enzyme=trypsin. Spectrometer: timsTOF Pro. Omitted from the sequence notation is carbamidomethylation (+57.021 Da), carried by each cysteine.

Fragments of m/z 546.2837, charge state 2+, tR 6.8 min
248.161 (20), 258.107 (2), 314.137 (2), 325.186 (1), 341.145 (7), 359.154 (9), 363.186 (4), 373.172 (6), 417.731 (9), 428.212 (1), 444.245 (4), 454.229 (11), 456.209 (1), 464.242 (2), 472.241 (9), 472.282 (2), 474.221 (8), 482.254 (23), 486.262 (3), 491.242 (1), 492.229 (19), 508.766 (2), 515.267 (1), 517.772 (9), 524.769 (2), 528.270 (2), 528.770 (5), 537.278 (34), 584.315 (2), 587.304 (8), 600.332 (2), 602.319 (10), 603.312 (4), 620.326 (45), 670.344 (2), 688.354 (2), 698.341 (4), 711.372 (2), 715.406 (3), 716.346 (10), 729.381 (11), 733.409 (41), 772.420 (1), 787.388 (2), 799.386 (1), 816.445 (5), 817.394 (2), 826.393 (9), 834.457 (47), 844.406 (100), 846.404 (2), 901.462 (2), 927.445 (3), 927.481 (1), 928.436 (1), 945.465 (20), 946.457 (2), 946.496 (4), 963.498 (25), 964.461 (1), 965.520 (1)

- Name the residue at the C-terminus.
  Lysine (K).

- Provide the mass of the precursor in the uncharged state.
  1090.553 Da. Working: subtract the proton mass 1.00728 from the m/z, then multiply by 2.

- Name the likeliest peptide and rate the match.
  GAETIKEDTK, probability 0.99

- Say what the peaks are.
  248.161 y2 +TK
363.186 y3 +D
492.229 y4 +E
620.326 y5 +K
733.409 y6 +I
834.457 y7 +T
417.731 y7²⁺
963.498 y8 +E
482.254 y8²⁺
517.772 y9²⁺ +A
258.107 b3 +GAE
359.154 b4 +T
472.241 b5 +I
600.332 b6 +K
729.381 b7 +E
844.406 b8 +D
474.221 y4-H2O
602.319 y5-H2O
715.406 y6-H2O
816.445 y7-H2O
508.766 y9-H2O²⁺
341.145 b4-H2O
454.229 b5-H2O
711.372 b7-H2O
826.393 b8-H2O
927.445 b9-H2O
928.436 b9-NH3
444.245 a5
537.278 precursor-H2O²⁺
373.172 internal KED

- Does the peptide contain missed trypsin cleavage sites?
  1 in total, after K6.

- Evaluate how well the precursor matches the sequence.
  Against the calculated m/z of 546.2826, the error is +2.0 ppm.